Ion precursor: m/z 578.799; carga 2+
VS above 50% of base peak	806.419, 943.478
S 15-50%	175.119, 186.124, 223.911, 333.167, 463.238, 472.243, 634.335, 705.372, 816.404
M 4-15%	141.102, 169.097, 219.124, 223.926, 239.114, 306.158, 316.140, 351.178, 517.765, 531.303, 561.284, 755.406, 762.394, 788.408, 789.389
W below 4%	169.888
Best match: NVHTANTLMR - 99%
Modifications: none
From protein: aldehyde dehydrogenase (NAD(+)) (KK1_046552, A0A151QQW4)
Protein's organism: Cajanus cajan
Fragment assignments: y7 (806.419), y8 (943.478), y6 (705.372), y8-H2O++ (463.238), a2 (186.124), y8++ (472.243), y1 (175.119), y5 (634.335), b3-H2O (333.167), b3 (351.178), int(HT) (239.114), y7-H2O (788.408), y7-NH3 (789.389), y2 (306.158)

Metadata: organism=Cajanus cajan. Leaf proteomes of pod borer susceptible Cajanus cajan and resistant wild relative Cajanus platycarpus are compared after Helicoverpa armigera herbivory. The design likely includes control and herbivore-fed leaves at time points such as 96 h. Recorded for this sample: material: leaf. Digestion: trypsin. Instrument: Q Exactive HF.